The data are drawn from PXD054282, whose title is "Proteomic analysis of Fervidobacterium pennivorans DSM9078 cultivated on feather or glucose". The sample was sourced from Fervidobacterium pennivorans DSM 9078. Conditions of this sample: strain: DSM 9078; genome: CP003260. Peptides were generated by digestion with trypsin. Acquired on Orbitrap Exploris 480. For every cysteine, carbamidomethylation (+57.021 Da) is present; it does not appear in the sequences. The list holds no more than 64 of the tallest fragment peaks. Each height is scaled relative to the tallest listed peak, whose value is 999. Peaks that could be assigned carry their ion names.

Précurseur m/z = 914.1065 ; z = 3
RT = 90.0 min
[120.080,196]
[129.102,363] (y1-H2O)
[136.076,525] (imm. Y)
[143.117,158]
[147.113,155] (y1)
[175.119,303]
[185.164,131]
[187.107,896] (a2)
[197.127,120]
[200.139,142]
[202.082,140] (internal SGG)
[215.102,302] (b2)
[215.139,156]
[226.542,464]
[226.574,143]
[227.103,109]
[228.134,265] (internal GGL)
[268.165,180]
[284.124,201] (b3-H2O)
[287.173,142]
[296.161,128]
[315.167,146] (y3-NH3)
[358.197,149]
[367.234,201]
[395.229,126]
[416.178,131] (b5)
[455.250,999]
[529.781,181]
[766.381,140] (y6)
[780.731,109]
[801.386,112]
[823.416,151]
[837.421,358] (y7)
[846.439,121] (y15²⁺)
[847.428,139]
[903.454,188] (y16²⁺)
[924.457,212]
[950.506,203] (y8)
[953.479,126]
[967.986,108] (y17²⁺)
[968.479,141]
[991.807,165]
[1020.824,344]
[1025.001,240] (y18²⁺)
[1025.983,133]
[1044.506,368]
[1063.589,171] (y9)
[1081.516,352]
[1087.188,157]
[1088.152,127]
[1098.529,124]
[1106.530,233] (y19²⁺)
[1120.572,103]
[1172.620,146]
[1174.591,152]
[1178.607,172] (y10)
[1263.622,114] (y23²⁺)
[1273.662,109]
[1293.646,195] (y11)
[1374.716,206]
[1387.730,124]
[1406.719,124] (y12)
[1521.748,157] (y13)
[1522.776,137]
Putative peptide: DVSGGLYNENGLDIDDLIAYRDANK, high
PTMs: none
Chemical formula: C117H182N32O44
Explained intensity: 42%
Cleavages seen: 16 of 24
Organism: Fervidobacterium pennivorans
Neutral mass: 2739.298 Da
Order taken from the database: D1-V2, S3-G5, G11-L12, Y20-N24